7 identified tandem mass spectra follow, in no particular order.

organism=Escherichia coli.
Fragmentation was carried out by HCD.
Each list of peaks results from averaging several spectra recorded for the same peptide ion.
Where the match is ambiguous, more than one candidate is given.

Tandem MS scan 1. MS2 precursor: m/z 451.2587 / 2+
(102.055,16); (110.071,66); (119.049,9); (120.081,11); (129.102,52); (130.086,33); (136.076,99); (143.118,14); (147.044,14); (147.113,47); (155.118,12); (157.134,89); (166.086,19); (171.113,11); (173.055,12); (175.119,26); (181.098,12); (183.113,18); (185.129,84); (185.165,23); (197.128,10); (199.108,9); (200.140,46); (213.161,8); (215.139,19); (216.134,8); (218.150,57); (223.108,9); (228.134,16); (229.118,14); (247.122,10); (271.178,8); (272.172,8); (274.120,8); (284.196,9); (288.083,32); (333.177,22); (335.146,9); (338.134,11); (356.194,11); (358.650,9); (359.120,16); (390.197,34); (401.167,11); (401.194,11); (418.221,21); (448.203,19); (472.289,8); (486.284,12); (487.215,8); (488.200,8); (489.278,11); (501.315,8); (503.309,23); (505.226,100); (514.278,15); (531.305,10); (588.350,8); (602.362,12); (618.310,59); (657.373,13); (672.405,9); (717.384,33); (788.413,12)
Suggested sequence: ALDTAAAIR (confidence 0.99)
Peak assignments: 157.134 is a2 | 175.119 is y1 | 185.129 is b2 | 271.178 is y2-NH3 | 501.315 is y5 | 602.362 is y6 | 717.384 is y7

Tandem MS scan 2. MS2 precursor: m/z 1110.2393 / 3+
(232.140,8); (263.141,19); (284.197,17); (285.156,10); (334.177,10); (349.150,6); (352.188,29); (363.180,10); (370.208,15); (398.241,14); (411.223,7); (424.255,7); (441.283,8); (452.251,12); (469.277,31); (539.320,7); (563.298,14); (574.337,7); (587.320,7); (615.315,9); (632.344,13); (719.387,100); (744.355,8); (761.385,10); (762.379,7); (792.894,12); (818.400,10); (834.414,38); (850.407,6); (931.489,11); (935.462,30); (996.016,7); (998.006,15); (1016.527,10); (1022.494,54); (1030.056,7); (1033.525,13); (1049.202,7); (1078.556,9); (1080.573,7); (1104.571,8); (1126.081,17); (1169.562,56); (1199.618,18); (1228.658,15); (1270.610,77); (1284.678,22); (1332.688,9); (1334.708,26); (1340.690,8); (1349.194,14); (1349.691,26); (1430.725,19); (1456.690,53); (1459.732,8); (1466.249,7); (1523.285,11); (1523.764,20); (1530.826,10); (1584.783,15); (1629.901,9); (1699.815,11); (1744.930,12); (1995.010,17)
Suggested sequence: ALVNAYEGLFGKAPVVDKWTFSTN[Deamidated]GVSIMGR (confidence 0.99)
Peak assignments: 232.140 is y2 | 284.197 is b3 | 285.156 is internal VNA | 349.150 is internal NAY | 363.180 is y3 | 398.241 is b4 | 411.223 is internal PVVD | 441.283 is a5 | 452.251 is b5-NH3 | 469.277 is b5 | 539.320 is internal PVVDK | 563.298 is y5 | 615.315 is b6-NH3 | 632.344 is b6 | 719.387 is y7 | 744.355 is b7-NH3 | 761.385 is b7 | 762.379 is b7 13C | 792.894 is y14(2+) | 818.400 is b8 | 834.414 is y8 | 850.407 is y15(2+) | 931.489 is b9 | 935.462 is y9 | 998.006 is y18(2+) | 1022.494 is y10 | 1030.056 is b19(2+) | 1033.525 is y19(2+) | 1078.556 is b10 | 1080.573 is b20(2+) | 1104.571 is prec-NH3(3+) | 1126.081 is y21(2+) | 1169.562 is y11 | 1199.618 is y22(2+) | 1270.610 is y12 | 1284.678 is y24(2+) | 1334.708 is b13 | 1340.690 is y25-NH3(2+) | 1349.194 is y25(2+) | 1349.691 is y25(2+) 13C | 1430.725 is y26(2+) | 1456.690 is y13 | 1466.249 is y27(2+) | 1530.826 is b15 | 1584.783 is y14 | 1629.901 is b16 | 1699.815 is y15 | 1744.930 is b17 | 1995.010 is y18

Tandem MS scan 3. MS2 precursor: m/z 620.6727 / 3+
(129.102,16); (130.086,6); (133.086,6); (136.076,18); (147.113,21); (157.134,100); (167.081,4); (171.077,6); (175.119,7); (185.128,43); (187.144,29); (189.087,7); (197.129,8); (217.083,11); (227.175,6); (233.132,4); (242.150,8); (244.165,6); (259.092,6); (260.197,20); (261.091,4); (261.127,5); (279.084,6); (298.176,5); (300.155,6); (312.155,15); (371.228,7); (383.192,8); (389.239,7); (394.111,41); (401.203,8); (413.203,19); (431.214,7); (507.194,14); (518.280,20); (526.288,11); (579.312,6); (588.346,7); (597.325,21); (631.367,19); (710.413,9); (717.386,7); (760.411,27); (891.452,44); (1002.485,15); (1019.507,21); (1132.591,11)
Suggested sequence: AIDTITLLQMEIEELK (confidence 0.99)
Peak assignments: 129.102 is y1-H2O | 130.086 is y1-NH3 | 147.113 is y1 | 157.134 is a2 | 185.128 is b2 | 189.087 is internal DT-CO | 217.083 is internal DT | 227.175 is internal LL | 242.150 is internal LQ | 259.092 is internal EE | 260.197 is y2 | 261.091 is internal ME | 300.155 is b3 | 371.228 is y3-H2O | 383.192 is b4-H2O | 389.239 is y3 | 401.203 is b4 | 431.214 is internal DTIT | 518.280 is y4 | 597.325 is b6-H2O | 631.367 is y5 | 710.413 is b7-H2O | 760.411 is y6 | 891.452 is y7 | 1002.485 is y8-NH3 | 1019.507 is y8 | 1132.591 is y9

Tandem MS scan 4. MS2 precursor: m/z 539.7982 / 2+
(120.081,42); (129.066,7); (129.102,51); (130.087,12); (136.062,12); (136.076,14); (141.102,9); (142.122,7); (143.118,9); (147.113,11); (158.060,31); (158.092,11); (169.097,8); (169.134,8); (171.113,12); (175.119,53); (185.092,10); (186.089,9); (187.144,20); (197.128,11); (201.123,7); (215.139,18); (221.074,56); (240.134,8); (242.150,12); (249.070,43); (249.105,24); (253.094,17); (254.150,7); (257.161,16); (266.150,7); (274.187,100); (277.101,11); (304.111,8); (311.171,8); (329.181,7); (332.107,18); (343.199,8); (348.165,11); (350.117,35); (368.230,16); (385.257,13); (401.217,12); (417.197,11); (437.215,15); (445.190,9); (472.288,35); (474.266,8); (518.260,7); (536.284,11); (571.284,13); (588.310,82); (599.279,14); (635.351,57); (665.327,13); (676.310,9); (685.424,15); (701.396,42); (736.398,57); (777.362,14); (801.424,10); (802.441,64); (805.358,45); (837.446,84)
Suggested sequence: AGITTYSPLR (confidence 0.99)
Peak assignments: 129.066 is b2 | 136.076 is imm Y | 158.092 is y1-NH3 | 175.119 is y1 | 242.150 is b3 | 343.199 is b4 | 368.230 is y3-NH3 | 385.257 is y3 | 472.288 is y4 | 635.351 is y5 | 736.398 is y6 | 837.446 is y7

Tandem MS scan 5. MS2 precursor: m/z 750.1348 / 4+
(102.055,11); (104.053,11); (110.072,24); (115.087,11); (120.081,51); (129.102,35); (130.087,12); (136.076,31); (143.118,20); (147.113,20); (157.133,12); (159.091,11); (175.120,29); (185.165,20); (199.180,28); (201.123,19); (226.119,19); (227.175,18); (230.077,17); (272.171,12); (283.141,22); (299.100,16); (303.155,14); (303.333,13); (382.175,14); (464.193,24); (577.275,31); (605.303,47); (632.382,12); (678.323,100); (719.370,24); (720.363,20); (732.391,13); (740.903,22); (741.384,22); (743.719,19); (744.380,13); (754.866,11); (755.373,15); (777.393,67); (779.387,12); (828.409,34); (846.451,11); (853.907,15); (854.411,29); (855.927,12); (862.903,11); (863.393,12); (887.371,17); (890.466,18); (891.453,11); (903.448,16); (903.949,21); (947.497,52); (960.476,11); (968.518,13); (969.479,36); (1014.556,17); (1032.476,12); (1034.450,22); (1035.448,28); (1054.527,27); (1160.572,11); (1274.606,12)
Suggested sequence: ADIAVHSM[Oxidation]KDVPVEFPQGLGLVTIC[Carbamidomethyl]ER (confidence 0.90)
Peak assignments: 102.055 is imm E | 104.053 is imm M | 110.072 is imm H | 120.081 is imm F | 175.120 is y1 | 283.141 is internal PQG | 464.193 is y3 | 577.275 is y4 | 678.323 is y5 | 754.866 is b14(2+) | 755.373 is b14(2+) 13C | 777.393 is y6 | 828.409 is b15(2+) | 890.466 is y7 | 947.497 is y8 | 960.476 is b18-H2O(2+) | 969.479 is b9 | 1054.527 is b20(2+)

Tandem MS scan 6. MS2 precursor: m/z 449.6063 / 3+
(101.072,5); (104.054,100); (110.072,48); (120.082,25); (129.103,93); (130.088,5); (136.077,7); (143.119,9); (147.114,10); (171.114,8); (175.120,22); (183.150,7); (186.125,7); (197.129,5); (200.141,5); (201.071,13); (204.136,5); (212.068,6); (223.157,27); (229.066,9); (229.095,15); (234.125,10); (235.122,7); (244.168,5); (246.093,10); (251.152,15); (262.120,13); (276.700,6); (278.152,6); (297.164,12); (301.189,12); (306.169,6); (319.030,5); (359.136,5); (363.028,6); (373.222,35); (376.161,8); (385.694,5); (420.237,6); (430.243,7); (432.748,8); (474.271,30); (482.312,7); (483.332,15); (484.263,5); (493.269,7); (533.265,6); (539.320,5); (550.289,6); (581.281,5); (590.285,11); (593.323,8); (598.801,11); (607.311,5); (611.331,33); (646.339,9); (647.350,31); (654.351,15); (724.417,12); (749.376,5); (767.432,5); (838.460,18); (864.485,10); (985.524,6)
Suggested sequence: AKGILPIDTYKK (confidence 0.90)
Peak assignments: 120.082 is b3-H2O(2+) | 129.103 is y1-H2O | 130.088 is y1-NH3 | 136.077 is imm Y | 147.114 is y1 | 200.141 is b2 | 432.748 is y7(2+) | 483.332 is b5 | 539.320 is y4 | 654.351 is y5 | 767.432 is y6 | 864.485 is y7

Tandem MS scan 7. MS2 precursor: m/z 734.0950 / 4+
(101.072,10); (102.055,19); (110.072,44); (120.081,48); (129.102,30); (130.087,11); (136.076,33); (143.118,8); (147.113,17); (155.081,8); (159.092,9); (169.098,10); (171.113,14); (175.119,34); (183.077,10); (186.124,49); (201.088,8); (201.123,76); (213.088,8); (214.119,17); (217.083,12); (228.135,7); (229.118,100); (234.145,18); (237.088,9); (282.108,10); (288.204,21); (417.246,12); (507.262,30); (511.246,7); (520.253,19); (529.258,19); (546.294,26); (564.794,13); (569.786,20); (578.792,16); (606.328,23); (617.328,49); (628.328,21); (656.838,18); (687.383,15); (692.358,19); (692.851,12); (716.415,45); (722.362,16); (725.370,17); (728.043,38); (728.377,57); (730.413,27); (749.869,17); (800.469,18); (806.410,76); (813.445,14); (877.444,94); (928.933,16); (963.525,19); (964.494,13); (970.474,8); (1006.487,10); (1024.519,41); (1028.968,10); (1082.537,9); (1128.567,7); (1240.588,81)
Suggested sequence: ALDREHFTSVVGADQDDAEM[Oxidation]LAEELR (confidence 0.99)
Peak assignments: 101.072 is imm Q | 102.055 is imm E | 110.072 is imm H | 120.081 is imm F | 175.119 is y1 | 228.135 is internal VGA | 288.204 is y2 | 417.246 is y3 | 520.253 is b9-H2O(2+) | 529.258 is b9(2+) | 546.294 is y4 | 569.786 is b10-H2O(2+) | 578.792 is b10(2+) | 617.328 is y5 | 628.328 is b11(2+) | 656.838 is b12(2+) | 692.358 is b13(2+) | 692.851 is b13(2+) 13C | 722.362 is b6 | 730.413 is y6 | 749.869 is b14(2+) | 813.445 is y7-CH4SO | 877.444 is y7 | 928.933 is b17(2+) | 970.474 is b8 | 1006.487 is y8 | 1028.968 is b19(2+) | 1128.567 is y10-CH4SO